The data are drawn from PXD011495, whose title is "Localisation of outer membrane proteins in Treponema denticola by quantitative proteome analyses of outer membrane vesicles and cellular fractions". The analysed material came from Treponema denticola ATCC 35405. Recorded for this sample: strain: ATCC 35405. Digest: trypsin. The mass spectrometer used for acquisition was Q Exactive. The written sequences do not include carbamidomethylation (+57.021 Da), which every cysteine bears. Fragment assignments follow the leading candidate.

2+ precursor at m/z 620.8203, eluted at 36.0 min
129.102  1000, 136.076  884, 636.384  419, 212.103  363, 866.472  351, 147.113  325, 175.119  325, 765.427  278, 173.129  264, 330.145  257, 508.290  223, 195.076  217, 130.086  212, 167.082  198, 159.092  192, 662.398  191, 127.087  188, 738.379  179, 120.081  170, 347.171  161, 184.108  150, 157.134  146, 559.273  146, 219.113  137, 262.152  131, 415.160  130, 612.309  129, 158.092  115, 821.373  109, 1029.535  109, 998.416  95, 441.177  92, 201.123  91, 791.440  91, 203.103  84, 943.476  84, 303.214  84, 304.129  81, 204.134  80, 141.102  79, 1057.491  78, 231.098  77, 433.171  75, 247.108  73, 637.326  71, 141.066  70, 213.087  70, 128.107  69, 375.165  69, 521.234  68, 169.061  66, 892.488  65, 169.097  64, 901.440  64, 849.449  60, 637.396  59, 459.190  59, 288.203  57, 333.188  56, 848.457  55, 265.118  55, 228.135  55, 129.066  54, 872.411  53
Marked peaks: y1 +K = 147.11; y2 +R = 303.21; y5 +GYL = 636.38; y6 +E = 765.43; y7 +T = 866.47; y8 +Y = 1029.54; b2 +[Delta:H(2)C(2)]-QG = 212.10; b3 +Y = 375.17; y1-H2O = 129.10; y1-NH3 = 130.09; y7-H2O = 848.46; y7-NH3 = 849.45; b2-NH3 = 195.08; b4-NH3 = 459.19; a1 = 127.09; a2 = 184.11; a3 = 347.17; precursor-NH3(2+) = 612.31; int(TE-CO) = 203.10; int(TE-H2O) = 213.09; int(TE) = 231.10; int(YT-H2O) = 247.11; int(YT) = 265.12; Imm-Y = 136.08
Proposed peptides:
#1 [Delta:H(2)C(2)]-QGYTEGYLRK [85%]
#2 other [15%]
Intensity explained: 54%
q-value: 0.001
Organism: Treponema denticola
Observed mass: 1239.626 Da